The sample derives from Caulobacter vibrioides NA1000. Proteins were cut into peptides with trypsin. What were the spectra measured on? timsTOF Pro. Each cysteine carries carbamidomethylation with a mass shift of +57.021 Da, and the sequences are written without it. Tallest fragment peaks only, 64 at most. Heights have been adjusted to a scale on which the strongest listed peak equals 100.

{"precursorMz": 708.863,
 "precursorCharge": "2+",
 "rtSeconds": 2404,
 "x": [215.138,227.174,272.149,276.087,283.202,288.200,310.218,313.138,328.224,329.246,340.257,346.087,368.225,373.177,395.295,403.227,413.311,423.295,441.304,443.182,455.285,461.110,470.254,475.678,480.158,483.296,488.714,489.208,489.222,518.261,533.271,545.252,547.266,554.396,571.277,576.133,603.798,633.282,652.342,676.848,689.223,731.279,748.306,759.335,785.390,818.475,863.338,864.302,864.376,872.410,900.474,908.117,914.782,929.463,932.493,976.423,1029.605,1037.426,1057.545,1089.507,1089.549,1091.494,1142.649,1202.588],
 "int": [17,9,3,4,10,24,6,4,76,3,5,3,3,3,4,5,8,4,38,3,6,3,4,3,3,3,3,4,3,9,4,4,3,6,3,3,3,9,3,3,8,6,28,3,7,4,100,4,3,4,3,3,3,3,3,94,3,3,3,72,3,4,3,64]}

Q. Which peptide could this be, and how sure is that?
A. {"TLLLIDDDDDLR": "almost certain"}

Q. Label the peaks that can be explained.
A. 288.200 (y2); 403.227 (y3); 518.261 (y4); 633.282 (y5); 748.306 (y6); 863.338 (y7); 976.423 (y8); 488.714 (y8 2+); 1089.507 (y9); 545.252 (y9 2+); 1202.588 (y10); 215.138 (b2); 328.224 (b3); 441.304 (b4); 554.396 (b5); 731.279 (y6-NH3); 310.218 (b3-H2O); 423.295 (b4-H2O); 413.311 (a4); 227.174 (int LL); 340.257 (int LLL); 346.087 (int DDD); 455.285 (int LLID)

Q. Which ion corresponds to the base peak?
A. m/z 863.338 is identified as y7, representing the last 7 residues (DDDDDLR), charge 1+.